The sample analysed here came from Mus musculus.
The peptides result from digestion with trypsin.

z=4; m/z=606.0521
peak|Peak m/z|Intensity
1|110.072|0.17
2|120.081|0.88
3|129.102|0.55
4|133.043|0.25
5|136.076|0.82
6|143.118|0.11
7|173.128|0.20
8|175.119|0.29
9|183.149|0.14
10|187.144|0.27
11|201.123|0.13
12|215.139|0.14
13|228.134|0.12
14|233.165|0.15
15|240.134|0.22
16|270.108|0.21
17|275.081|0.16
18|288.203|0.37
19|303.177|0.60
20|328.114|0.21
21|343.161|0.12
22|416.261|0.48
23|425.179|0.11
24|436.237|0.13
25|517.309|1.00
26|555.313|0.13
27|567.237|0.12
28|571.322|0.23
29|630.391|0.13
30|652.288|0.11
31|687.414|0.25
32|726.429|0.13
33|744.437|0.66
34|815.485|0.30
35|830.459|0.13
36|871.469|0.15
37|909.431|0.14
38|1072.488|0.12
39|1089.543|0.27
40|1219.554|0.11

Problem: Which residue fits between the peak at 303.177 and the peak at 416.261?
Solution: gap=113.084; residue=leucine or isoleucine (L/I); residue mass=113.084

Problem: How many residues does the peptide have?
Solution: The peptide is 23 residues long.

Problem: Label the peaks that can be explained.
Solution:
y1: 175.119
y3: 303.177
y4: 416.261
y5: 517.309
y6: 630.391
y7: 687.414
y8: 744.437
y12: 1089.543
b8: 909.431
b9: 1072.488
b10: 1219.554
y8-H2O: 726.429
b2-H2O: 240.134
b5-H2O: 567.237
internal LT-CO: 187.144
internal LT: 215.139
internal LN: 228.134
internal GGC(cam): 275.081
internal PDD: 328.114
internal NYF: 425.179
Imm-F: 120.081
Imm-C(cam): 133.043
Imm-Y: 136.076

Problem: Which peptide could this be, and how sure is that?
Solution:
1. EKPDDPLNYFIGGC(cam)AGGLTLGAR, probability 0.99

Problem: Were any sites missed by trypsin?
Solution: There are none.